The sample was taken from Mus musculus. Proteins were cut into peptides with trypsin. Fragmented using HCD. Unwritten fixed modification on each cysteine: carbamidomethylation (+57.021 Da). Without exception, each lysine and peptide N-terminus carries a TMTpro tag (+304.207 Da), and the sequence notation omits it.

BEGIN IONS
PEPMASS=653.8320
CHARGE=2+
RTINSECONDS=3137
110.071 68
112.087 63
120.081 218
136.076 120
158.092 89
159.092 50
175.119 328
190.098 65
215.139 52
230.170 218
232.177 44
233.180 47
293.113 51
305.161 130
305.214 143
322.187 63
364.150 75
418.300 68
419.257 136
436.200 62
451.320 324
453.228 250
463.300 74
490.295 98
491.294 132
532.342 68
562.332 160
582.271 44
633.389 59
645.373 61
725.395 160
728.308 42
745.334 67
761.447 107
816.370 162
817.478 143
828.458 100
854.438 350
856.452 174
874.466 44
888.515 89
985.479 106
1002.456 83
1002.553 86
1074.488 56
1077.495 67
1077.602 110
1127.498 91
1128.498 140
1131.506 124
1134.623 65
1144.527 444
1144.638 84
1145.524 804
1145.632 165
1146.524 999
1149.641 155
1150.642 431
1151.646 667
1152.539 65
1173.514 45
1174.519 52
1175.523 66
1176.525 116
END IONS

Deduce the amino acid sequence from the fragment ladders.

Given a precursor m/z of 653.8320 and a charge of 2+, the neutral mass equals 1305.649 Da.

Reading from the C-terminal end, the y series starts at water plus a proton (19.018):
y1 175.119: +156.101 = R
y2 322.187: +147.068 = F
y3 453.228: +131.041 = M
y4 582.271: +129.043 = E
y5 745.334: +163.063 = Y
y6 816.370: +71.036 = A
Mass difference, last y ion to MH+: 490.29 = W with the terminal +304.21

For the b series, read from the N-terminus and start from a proton (1.007):
b1 491.294: +490.287 = W with the terminal +304.21
b2 562.332: +71.038 = A
b3 725.395: +163.063 = Y
b4 854.438: +129.043 = E
b5 985.479: +131.041 = M
Interval from the last b ion to the full peptide (MH+ less H2O): 303.17 = tentatively F + R, order unknown

Matched peptide: WAYEMFR. Calculated mass: 1305.650 Da.

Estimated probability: 0.99
Explained peaks: immonium R-NH3 = 112.087, immonium F = 120.081, immonium Y = 136.076, y1-NH3 = 158.092, immonium W = 159.092, y1 = 175.119, y2-NH3 = 305.161, whole tag = 305.214, y2 = 322.187, internal AYE = 364.150, y3-NH3 = 436.200, y3 = 453.228, a1 = 463.300, b1 = 491.294, b2 = 562.332, y4 = 582.271, b3 = 725.395, y5-NH3 = 728.308, y5 = 745.334, y6 = 816.370, b4 = 854.438, b5 = 985.479